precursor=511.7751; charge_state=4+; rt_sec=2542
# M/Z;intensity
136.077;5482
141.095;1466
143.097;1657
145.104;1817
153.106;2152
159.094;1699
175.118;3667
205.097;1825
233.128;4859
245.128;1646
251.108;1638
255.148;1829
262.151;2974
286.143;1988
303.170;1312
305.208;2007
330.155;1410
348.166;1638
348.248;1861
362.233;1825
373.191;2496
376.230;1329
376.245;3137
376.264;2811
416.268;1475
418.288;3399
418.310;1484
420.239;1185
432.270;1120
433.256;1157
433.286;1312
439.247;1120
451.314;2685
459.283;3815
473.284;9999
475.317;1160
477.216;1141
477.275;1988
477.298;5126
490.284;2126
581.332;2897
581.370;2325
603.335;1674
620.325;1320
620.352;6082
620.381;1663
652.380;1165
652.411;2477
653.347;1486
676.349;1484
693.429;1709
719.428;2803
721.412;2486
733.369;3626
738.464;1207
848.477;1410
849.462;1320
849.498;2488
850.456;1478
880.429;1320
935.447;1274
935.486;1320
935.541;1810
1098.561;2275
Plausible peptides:
#1 [+304.2054]-ATPFQPYSEVFGLQR	99%
Mods: an iTRAQ 8-plex tag on the N-terminus | Calculated mass: 2043.0732 Da | Share of listed intensity explained: 39% | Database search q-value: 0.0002 | Protein: Chlorophyll a-b binding protein, chloroplastic (Ahy_A02g006766, A0A445EAT1) | Protein positions: 119-133 | Taxon: Arachis hypogaea | Neutral mass: 2043.071 Da
Peaks accounted for: immonium Y 136.077, y_1 175.118, a_1 348.248, b_1 376.245, y_3 416.268, b_2-H2O 459.283, y_4 473.284, b_2 477.298, y_5-NH3 603.335, y_5 620.352, a_4 693.429, y_6 719.428, b_4 721.412, y_7 848.477, b_5 849.462, y_8 935.486, y_9 1098.561

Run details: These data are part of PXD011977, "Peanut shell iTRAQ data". Sample origin: Arachis hypogaea. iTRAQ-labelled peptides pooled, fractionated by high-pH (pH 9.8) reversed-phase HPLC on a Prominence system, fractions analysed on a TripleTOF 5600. Conditions of this sample: run type: fraction series; material: shell; extract: high-pH reversed-phase peptide fraction; itraq channels: mixed treatment conditions. Digestion: trypsin. Instrument of acquisition: TripleTOF 5600.